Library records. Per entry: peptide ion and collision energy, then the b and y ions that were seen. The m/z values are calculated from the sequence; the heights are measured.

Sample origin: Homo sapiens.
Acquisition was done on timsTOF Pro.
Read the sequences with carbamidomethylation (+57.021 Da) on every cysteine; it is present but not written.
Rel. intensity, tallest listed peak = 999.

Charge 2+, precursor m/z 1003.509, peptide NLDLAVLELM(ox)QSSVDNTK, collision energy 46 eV
228.134[650] "b2";
248.160[500] "y2";
343.161[404] "b3";
362.203[238] "y3";
456.245[420] "b4";
477.230[571] "y4";
527.282[959] "b5";
576.299[317] "y5";
626.351[999] "b6";
663.331[745] "y6";
739.435[801] "b7";
750.363[516] "y7";
868.477[278] "b8";
878.421[325] "y8";
981.562[444] "b9";
1025.457[190] "y9";
1128.597[349] "b10";
1138.541[317] "y10";
1267.583[214] "y11";
1343.688[389] "b12";
1380.667[317] "y12";
1550.773[301] "y14"

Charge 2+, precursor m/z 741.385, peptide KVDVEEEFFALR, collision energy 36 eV
228.171[475] "b2";
288.203[663] "y2";
343.198[781] "b3";
359.240[247] "y3";
442.266[564] "b4";
506.309[999] "y4";
571.309[870] "b5";
653.377[504] "y5";
700.351[435] "b6";
782.420[742] "y6";
829.394[415] "b7";
911.462[791] "y7";
1040.505[544] "y8";
1123.531[514] "b9";
1139.573[554] "y9";
1254.600[653] "y10";
1353.668[297] "y11"

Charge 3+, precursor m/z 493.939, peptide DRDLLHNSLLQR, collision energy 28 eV
303.178[375] "y2";
387.162[744] "b3";
416.262[280] "y3";
432.720[452] "b7++";
500.246[662] "b4";
529.346[356] "y4";
613.330[999] "b5";
616.378[719] "y5";
730.421[516] "y6";
750.389[420] "b6"

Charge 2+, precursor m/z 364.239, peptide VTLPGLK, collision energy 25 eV
260.197[532] "y2";
317.218[443] "y3";
414.271[745] "y4";
468.282[260] "b5";
527.355[148] "y5";
628.403[999] "y6"

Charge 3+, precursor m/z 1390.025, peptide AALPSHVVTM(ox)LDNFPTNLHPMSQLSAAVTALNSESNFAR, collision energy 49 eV
594.299[411] "y5";
676.378[540] "b7";
775.446[118] "b8";
1037.501[247] "y9";
1038.023[999] "b19++";
1047.518[447] "y20++";
1116.047[705] "y21++";
1209.586[306] "y11";
1308.654[646] "y12";
1379.691[259] "y13";
1459.217[917] "y27++";
1480.244[118] "b28++"

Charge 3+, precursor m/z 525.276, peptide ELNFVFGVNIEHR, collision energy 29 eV
312.178[921] "y2";
357.177[443] "b3";
412.722[739] "y7++";
441.220[669] "y3";
486.257[712] "y8++";
504.245[652] "b4";
554.305[400] "y4";
603.314[408] "b5";
668.347[999] "y5";
750.382[669] "b6";
767.416[374] "y6";
807.404[400] "b7";
824.437[773] "y7";
971.506[391] "y8"